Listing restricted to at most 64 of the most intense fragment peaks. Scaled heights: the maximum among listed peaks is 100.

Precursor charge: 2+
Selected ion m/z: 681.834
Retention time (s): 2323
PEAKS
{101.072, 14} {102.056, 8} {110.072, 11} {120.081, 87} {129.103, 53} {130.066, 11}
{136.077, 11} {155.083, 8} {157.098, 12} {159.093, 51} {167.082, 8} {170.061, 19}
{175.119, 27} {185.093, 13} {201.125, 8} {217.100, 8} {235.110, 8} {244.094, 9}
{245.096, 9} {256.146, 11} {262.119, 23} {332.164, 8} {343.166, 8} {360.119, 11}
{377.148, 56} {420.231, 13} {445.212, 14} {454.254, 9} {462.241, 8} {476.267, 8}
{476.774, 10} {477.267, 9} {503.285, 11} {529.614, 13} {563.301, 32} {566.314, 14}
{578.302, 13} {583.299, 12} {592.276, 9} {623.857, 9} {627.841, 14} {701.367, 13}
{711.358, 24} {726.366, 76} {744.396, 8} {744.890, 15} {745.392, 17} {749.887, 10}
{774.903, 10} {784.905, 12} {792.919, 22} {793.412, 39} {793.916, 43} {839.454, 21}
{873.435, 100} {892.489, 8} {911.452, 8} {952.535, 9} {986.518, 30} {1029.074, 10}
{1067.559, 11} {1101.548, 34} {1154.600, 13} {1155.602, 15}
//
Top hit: FNDLFYSGLMR
Estimated probability: 99%
Modified residues: none
Share of listed intensity explained: 41%
Backbone bonds with an ion: 7 of 10
Source protein: VacJ family lipoprotein (C3Y92_11070, A0A4P6HM92)
Neutral mass: 1361.653 Da
Order not fixed by the main ion series: F1-N2, G8-M10
Fragment assignments: y7 = 873.435; imm(F) = 120.081; y6 = 726.366; b3 = 377.148; y9 = 1101.548; y5 = 563.301; y8 = 986.518; y1 = 175.119; b2 = 262.119; b3-NH3 = 360.119; imm(Y) = 136.077; b2-NH3 = 245.096; y4 = 476.267; int(NDL) = 343.166

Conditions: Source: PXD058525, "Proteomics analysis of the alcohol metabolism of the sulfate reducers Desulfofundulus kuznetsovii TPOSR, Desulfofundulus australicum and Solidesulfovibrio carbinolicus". Recorded for this sample: material: cells; genotype: wild type; treatment: electron donor: methanol; dose: 20 mM; medium: sulfate basal medium with cobalt and vitamin B12; time: mid-exponential phase. The proteins were cleaved with trypsin. MS instrument: Orbitrap Exploris 480 | fragmentation: HCD.